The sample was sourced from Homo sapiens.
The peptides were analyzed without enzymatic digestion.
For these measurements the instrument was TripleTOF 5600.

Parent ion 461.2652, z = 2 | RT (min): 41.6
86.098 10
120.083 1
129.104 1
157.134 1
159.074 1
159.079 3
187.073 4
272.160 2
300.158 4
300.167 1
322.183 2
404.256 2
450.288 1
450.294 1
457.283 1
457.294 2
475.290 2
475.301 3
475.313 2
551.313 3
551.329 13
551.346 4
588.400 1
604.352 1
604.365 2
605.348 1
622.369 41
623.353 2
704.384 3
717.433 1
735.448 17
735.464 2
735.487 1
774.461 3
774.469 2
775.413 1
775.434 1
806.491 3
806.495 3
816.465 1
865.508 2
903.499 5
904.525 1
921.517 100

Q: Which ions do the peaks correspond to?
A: {"y2": 322.183, "y3": 450.288, "y4": 551.329, "y5": 622.369, "y6": 735.448, "y7": 806.491, "b2": 187.073, "b3": 300.158, "y5-H2O": 604.352, "y5-NH3": 605.348, "y6-H2O": 717.433, "a2": 159.074, "a3": 272.160, "parent": 921.517, "imm(L/I)": 86.098, "imm(F)": 120.083}

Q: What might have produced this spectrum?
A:
* DAIATKRF - very strong